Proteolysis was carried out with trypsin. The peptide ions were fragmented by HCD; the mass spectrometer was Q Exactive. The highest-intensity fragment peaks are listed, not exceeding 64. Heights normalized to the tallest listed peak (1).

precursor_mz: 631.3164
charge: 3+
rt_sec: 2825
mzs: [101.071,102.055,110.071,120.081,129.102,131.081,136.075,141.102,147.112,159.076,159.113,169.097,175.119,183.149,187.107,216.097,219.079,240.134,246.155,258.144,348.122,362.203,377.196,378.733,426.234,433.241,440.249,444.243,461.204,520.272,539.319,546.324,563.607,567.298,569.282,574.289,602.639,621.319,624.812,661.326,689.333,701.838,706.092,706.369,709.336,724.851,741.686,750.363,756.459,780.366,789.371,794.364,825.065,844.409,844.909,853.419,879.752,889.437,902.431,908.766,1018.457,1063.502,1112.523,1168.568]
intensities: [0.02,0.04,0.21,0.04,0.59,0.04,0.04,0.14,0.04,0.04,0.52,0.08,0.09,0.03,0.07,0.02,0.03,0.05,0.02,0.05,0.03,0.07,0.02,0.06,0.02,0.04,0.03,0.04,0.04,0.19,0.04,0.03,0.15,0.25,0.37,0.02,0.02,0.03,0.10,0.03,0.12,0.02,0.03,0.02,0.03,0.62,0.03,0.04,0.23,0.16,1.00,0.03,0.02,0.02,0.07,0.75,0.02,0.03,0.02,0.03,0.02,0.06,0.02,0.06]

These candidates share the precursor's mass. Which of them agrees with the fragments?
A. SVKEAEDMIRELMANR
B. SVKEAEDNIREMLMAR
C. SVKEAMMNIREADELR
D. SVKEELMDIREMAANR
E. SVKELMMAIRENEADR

Option: B; peptide: SVKEAEDNIREMLMAR.

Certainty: 99%
Fragment assignments:
m/z 789.37: y13++
m/z 853.42: y14++
m/z 724.85: y12++
m/z 159.11: a2+
m/z 569.28: y14+++
m/z 567.30: y9++
m/z 780.37: y13-H2O++
m/z 689.33: y11++
m/z 624.81: y10++
m/z 175.12: y1+
m/z 169.10: b2-H2O+
m/z 187.11: b2+
m/z 844.91: y14-NH3++
m/z 258.14: b5++
m/z 750.36: y6+
m/z 102.06: Imm-E
m/z 444.24: b4+
m/z 889.44: y7-NH3+
m/z 621.32: y5+
m/z 426.23: b4-H2O+
m/z 844.41: y14-H2O++
m/z 701.84: b12++
m/z 377.20: y3+
m/z 246.16: y2+